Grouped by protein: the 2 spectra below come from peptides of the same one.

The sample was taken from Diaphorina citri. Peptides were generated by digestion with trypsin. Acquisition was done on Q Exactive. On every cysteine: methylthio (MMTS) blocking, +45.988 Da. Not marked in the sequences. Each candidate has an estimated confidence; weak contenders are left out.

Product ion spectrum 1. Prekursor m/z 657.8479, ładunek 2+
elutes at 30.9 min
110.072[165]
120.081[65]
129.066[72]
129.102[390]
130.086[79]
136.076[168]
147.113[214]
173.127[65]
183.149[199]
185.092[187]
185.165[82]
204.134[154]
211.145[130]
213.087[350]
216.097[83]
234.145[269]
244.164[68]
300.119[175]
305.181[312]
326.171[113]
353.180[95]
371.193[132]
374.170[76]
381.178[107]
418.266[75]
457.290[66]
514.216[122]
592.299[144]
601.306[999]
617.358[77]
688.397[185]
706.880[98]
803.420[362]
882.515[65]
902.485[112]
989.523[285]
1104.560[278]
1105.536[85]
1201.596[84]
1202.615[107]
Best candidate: IPDSVDAQAIASK (confident)
Peak annotations:
110.072[165] "?"
120.081[65] "?"
129.066[72] "?"
129.102[390] "y1-H2O"
130.086[79] "y1-NH3"
136.076[168] "?"
147.113[214] "y1"
173.127[65] "?"
183.149[199] "a2"
185.092[187] "int. PD-CO"
185.165[82] "?"
204.134[154] "?"
211.145[130] "b2"
213.087[350] "int. PD"
216.097[83] "?"
234.145[269] "y2"
244.164[68] "?"
300.119[175] "int. PDS"
305.181[312] "y3"
326.171[113] "b3"
353.180[95] "?"
371.193[132] "?"
374.170[76] "?"
381.178[107] "?"
418.266[75] "y4"
457.290[66] "?"
514.216[122] "int. PDSVD"
592.299[144] "y12-H2O++"
601.306[999] "y12++"
617.358[77] "y6"
688.397[185] "y7"
706.880[98] "?"
803.420[362] "y8"
882.515[65] "?"
902.485[112] "y9"
989.523[285] "y10"
1104.560[278] "y11"
1105.536[85] "?"
1201.596[84] "y12"
1202.615[107] "?"

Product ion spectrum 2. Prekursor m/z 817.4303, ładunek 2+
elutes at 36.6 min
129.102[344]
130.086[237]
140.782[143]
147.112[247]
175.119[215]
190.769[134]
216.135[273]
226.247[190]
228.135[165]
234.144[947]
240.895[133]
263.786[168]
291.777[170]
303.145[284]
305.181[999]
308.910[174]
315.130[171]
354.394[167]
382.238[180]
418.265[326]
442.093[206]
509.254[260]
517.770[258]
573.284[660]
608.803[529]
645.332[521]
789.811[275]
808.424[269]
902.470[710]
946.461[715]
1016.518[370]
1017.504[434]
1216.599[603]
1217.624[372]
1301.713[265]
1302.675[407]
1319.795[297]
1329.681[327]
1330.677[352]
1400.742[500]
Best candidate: YRIPDSVDAQAIASK (confident)
Peak annotations:
129.102[344] "y1-H2O"
130.086[237] "y1-NH3"
140.782[143] "?"
147.112[247] "y1"
175.119[215] "?"
190.769[134] "?"
216.135[273] "y2-H2O"
226.247[190] "?"
228.135[165] "?"
234.144[947] "y2"
240.895[133] "?"
263.786[168] "?"
291.777[170] "?"
303.145[284] "b2-NH3"
305.181[999] "y3"
308.910[174] "?"
315.130[171] "int. DAQ"
354.394[167] "?"
382.238[180] "?"
418.265[326] "y4"
442.093[206] "?"
509.254[260] "b9++"
517.770[258] "?"
573.284[660] "b10++"
608.803[529] "b11++"
645.332[521] "b5"
789.811[275] "?"
808.424[269] "precursor-H2O++"
902.470[710] "?"
946.461[715] "b8"
1016.518[370] "?"
1017.504[434] "b9"
1216.599[603] "b11"
1217.624[372] "?"
1301.713[265] "?"
1302.675[407] "?"
1319.795[297] "?"
1329.681[327] "b12"
1330.677[352] "b12 13C"
1400.742[500] "b13"

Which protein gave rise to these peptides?
Alpha-crystallin A chain-like (LOC103512951, A0A1S3D7B6).

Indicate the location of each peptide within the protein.
YRIPDSVDAQAIASK (122-136), IPDSVDAQAIASK (124-136).

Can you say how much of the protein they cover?
15 of 189 residues, which is 8%.